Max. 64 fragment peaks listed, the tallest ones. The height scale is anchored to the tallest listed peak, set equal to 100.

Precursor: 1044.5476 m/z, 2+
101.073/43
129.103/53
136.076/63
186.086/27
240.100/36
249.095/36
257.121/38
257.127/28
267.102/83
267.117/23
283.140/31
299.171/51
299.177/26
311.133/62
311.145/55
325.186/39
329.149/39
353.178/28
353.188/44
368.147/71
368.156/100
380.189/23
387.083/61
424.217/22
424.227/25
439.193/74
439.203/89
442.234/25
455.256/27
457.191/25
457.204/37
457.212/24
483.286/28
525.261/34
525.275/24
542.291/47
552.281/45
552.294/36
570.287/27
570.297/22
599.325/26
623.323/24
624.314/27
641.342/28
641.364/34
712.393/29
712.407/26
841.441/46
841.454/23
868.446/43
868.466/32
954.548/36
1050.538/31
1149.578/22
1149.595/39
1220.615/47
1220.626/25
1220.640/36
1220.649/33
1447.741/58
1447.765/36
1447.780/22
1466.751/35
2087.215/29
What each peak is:
mz,ion
267.102,y2+ +M(ox)T
380.189,y3+ +I
1149.578,y10+
1220.615,y11+ +A
1447.741,y13+ +NI
329.149,b3+ +EAQ
457.204,b5+ +GA
570.287,b6+ +L
868.446,b9+ +ANI
641.342,b13++
1466.751,b15+ +AN
311.133,b3-H2O+
368.156,b4-H2O+
439.193,b5-H2O+
552.281,b6-H2O+
542.291,a6+
299.171,int(LAN)
Call: EAQGALANIAVDKANLEIM(ox)T [almost certain]
Modifications: oxidation on M19
Calculated mass: 2087.0569 Da
Mass error: +11.4 ppm
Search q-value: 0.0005
Species: Homo sapiens

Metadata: This one is from Homo sapiens. Sample details: run type: fraction series; strain: IHW09090; material: HLA-homozygous B lymphoblastoid cells; medium: RPMI with 15% fetal bovine serum and sodium pyruvate; extract: HLA-DQ-bound peptides (SPVL3 antibody affinity eluate); fraction: RP-HPLC fraction 24. No protease digestion was performed before the peptides were measured. Instrument: TripleTOF 5600.